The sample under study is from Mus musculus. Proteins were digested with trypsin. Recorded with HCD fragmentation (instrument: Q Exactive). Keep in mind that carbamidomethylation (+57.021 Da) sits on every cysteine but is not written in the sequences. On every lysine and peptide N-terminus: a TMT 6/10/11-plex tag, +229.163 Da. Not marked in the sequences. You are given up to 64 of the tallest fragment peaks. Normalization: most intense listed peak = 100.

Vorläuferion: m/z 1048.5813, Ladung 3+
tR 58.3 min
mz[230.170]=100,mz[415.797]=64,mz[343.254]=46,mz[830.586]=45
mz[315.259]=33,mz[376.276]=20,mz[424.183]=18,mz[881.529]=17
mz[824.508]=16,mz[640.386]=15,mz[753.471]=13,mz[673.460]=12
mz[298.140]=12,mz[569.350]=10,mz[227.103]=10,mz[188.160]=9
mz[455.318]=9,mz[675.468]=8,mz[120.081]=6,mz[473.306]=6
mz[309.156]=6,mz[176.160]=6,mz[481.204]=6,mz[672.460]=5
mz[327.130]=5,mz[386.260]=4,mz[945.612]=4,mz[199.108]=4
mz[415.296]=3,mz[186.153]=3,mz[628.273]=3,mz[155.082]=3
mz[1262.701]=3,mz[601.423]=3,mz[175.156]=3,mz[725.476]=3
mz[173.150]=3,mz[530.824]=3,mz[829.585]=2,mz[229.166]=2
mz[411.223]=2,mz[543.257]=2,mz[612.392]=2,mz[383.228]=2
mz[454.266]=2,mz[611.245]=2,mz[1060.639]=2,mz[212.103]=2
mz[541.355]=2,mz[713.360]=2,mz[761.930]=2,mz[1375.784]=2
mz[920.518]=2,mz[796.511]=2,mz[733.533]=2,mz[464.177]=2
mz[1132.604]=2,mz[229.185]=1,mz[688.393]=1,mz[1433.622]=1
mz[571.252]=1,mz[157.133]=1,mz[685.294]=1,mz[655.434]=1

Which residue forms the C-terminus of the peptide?
Residue: lysine (K).

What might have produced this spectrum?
{"IPEALAGPPNDFGLFLSDDDPKK": "99%"}

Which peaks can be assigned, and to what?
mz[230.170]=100 cleaved tag,mz[415.797]=64 y3++,mz[343.254]=46 b1,mz[830.586]=45 y3
mz[315.259]=33 a1,mz[376.276]=20 y1,mz[424.183]=18 int(PPND),mz[881.529]=17 b7
mz[824.508]=16 b6,mz[640.386]=15 b4,mz[753.471]=13 b5,mz[673.460]=12 none
mz[298.140]=12 int(PEA),mz[569.350]=10 b3,mz[227.103]=10 int(PE),mz[188.160]=9 none
mz[455.318]=9 int(PK),mz[675.468]=8 none,mz[120.081]=6 imm F,mz[473.306]=6 y4++
mz[309.156]=6 int(PPN),mz[176.160]=6 none,mz[481.204]=6 none,mz[672.460]=5 none
mz[327.130]=5 int(PND),mz[386.260]=4 none,mz[945.612]=4 y4,mz[199.108]=4 int(PE-CO)
mz[415.296]=3 none,mz[186.153]=3 none,mz[628.273]=3 int(PPNDFG),mz[155.082]=3 int(GP)
mz[1262.701]=3 y7,mz[601.423]=3 none,mz[175.156]=3 none,mz[725.476]=3 a5
mz[173.150]=3 none,mz[530.824]=3 y5++,mz[829.585]=2 none,mz[229.166]=2 none
mz[411.223]=2 int(PEAL),mz[543.257]=2 none,mz[612.392]=2 a4,mz[383.228]=2 none
mz[454.266]=2 none,mz[611.245]=2 none,mz[1060.639]=2 y5,mz[212.103]=2 int(PN)
mz[541.355]=2 a3,mz[713.360]=2 none,mz[761.930]=2 y9++,mz[1375.784]=2 y8
mz[920.518]=2 y12++,mz[796.511]=2 a6,mz[733.533]=2 y2,mz[464.177]=2 none
mz[1132.604]=2 none,mz[229.185]=1 none,mz[688.393]=1 y8++,mz[1433.622]=1 none
mz[571.252]=1 int(PPNDF),mz[157.133]=1 none,mz[685.294]=1 none,mz[655.434]=1 none

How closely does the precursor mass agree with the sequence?
m/z (calc) = 1048.5792; error = +2.0 ppm.